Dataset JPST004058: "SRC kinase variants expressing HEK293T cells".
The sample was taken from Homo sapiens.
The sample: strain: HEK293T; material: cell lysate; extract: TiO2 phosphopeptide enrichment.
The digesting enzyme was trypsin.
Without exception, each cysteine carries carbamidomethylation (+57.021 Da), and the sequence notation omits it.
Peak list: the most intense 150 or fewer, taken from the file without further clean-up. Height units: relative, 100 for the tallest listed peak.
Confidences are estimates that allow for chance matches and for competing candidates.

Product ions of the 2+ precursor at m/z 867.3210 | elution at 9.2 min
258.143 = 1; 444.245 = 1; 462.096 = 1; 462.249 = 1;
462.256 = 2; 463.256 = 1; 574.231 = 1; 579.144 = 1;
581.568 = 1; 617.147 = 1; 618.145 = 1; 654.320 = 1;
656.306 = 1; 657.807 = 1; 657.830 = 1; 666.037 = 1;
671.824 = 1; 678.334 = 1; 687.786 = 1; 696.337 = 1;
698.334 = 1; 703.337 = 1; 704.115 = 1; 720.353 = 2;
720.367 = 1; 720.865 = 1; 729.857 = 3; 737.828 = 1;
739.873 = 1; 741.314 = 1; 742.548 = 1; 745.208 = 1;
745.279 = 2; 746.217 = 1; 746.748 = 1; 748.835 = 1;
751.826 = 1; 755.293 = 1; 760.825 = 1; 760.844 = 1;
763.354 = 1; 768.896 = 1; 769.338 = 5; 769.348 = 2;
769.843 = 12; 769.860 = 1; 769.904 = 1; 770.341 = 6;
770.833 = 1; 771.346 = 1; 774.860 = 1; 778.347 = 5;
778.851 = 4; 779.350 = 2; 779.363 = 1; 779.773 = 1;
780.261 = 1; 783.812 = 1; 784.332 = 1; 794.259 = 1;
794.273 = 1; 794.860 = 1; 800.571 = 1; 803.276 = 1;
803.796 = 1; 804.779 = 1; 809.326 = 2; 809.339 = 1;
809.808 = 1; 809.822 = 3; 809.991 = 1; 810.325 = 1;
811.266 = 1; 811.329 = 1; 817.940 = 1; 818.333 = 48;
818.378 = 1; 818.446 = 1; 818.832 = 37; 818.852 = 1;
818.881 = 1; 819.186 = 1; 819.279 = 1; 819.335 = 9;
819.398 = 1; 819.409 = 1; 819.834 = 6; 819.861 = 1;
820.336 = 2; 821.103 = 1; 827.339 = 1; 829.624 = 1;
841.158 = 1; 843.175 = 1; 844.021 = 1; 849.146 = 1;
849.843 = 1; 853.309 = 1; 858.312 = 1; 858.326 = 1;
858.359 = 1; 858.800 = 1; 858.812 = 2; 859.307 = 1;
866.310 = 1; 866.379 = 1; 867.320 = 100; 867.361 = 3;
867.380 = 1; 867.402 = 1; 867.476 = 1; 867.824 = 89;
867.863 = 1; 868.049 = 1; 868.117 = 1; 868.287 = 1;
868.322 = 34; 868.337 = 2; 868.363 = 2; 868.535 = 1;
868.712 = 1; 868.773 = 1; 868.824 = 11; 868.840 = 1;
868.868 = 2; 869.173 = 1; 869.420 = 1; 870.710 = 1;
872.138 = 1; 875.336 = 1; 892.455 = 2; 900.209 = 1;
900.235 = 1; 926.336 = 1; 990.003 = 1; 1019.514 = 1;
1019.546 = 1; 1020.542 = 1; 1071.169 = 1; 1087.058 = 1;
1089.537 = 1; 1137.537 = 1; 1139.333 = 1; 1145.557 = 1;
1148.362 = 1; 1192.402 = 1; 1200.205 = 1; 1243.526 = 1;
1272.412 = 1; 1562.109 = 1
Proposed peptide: S[+79.9663]RS[+79.9663]GS[+79.9663]QGRTDSVEK, 70%
Observed mass: 1732.627 Da
Fragment matches: {"258.143": "y(2)-18", "444.245": "y(4)-18", "462.256": "y(4)", "463.256": "y(4) M+1", "617.147": "b(5)-98", "678.334": "y(6)", "745.208": "b(6)-98", "745.279": "b(13)-98^2+", "746.217": "b(6)-98 M+1", "783.812": "y(13)^2+", "794.259": "b(13)^2+", "818.333": "parent-98^2+", "818.832": "parent-98^2+ M+1", "843.175": "b(6)", "858.312": "parent-18^2+", "858.800": "parent-17^2+", "859.307": "parent-17^2+ M+1", "867.320": "parent^2+", "900.209": "b(7)", "1019.514": "y(9)", "1139.333": "b(9)-18", "1145.557": "y(11)-98", "1243.526": "y(11)"}